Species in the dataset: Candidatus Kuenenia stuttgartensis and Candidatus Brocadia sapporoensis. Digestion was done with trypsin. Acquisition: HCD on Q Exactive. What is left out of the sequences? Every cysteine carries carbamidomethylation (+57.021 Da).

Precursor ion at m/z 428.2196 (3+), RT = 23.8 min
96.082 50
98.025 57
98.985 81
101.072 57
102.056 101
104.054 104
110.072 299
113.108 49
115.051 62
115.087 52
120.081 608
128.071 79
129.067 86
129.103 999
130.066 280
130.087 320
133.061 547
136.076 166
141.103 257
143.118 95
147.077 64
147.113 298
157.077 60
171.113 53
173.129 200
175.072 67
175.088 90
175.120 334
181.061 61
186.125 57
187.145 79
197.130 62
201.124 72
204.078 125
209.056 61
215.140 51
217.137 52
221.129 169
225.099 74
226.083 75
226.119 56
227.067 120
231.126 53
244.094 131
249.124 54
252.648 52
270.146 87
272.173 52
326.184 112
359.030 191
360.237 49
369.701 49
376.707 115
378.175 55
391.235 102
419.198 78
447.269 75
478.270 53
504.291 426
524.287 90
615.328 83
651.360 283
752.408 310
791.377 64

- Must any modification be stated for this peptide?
  The answer is no.

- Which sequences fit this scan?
    DQSSITFGSGKR, very strong

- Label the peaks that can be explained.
  101.072 (immonium Q); 120.081 (immonium F); 175.120 (y1); 226.083 (b2-H2O); 227.067 (b2-NH3); 244.094 (b2); 252.648 (y5++); 326.184 (y6++); 360.237 (y3); 376.707 (y7++); 447.269 (y4); 504.291 (y5); 651.360 (y6); 752.408 (y7)

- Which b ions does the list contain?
  b2.

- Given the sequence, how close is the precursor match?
  Referenced to the computed m/z of 428.2177, the error is +4.4 ppm.